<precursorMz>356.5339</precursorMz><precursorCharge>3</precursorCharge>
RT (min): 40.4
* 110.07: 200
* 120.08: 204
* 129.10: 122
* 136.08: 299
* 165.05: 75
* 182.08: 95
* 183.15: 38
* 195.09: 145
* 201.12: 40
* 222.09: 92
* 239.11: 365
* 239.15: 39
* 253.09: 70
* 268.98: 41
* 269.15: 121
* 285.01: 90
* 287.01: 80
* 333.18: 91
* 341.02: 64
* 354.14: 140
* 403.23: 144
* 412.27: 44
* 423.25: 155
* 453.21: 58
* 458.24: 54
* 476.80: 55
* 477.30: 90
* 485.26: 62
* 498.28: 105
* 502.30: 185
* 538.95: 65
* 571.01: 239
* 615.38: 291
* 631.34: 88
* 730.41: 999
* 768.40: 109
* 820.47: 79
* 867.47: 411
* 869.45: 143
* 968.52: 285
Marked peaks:
730.41	y6
867.47	y7
239.11	internal TH
615.38	y5
968.52	y8
110.07	imm(H)
502.30	y4
403.23	y3
354.14	internal THD
253.09	internal HD
453.21	b4
201.12	b2
Assignment: VTHDLVREV
P(correct): 0.99
Mods: none
Calculated monoisotopic mass: 1066.5771 Da
Error: +2.6 ppm
Intensity explained: 52%
Neutral mass: 1066.580 Da
Residues the ladder does not order: R7-V9

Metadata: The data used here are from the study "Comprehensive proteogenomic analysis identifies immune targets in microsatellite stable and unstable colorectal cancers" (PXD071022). The material is from Homo sapiens. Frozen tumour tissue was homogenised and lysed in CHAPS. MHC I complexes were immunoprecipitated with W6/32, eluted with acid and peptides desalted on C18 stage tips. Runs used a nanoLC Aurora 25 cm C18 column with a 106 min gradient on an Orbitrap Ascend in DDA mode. Experimental condition: material: primary tumor tissue (colon); clinical group: colorectal adenocarcinoma; extract: HLA class I peptides (W6/32 immunoprecipitation). Data were acquired on peptides that had not been treated with a protease. These spectra were measured on Orbitrap Ascend.